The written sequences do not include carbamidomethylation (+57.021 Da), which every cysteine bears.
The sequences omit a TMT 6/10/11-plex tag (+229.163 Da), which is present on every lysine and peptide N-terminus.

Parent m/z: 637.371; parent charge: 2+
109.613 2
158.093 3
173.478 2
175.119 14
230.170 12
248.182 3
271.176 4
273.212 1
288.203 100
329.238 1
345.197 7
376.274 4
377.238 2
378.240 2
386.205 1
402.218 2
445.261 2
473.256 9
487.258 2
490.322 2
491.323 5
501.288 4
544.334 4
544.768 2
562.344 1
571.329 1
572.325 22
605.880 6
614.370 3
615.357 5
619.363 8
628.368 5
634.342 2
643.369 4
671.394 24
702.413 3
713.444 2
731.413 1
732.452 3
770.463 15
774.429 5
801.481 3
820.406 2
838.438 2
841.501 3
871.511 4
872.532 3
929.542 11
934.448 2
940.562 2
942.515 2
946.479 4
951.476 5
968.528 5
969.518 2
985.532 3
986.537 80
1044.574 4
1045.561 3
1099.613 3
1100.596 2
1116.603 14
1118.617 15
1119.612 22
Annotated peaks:
* 175.119 = y1
* 288.203 = y2
* 702.413 = y6
* 801.481 = y7
* 929.542 = y9
* 345.197 = b1
* 402.218 = b2
* 473.256 = b3
* 572.325 = b4
* 671.394 = b5
* 770.463 = b6
* 871.511 = b7
* 986.537 = b8
* 1099.613 = b9
* 158.093 = y1-NH3
* 271.176 = y2-NH3
* 386.205 = y3-NH3
* 968.528 = b8-H2O
* 445.261 = a3
* 544.334 = a4
* 628.368 = prec-H2O^2+
* 230.170 = cleaved tag
Leading candidate: DGAVVVTDLR
Certainty: 99%
Intensity explained: 67%
From protein: Ion transport domain-containing protein (CHLRE_02g112200v5, A0A2K3E314)
Taxon: Chlamydomonas reinhardtii
Observed mass: 1272.727 Da
Stretches of unproven order: none

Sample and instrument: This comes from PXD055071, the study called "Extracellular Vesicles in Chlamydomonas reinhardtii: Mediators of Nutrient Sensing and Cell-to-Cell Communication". Organism: Chlamydomonas reinhardtii. Conditions of this sample: material: extracellular vesicles from culture medium. Proteolysis: trypsin. The instrument was Orbitrap Fusion, and the fragmentation method was HCD.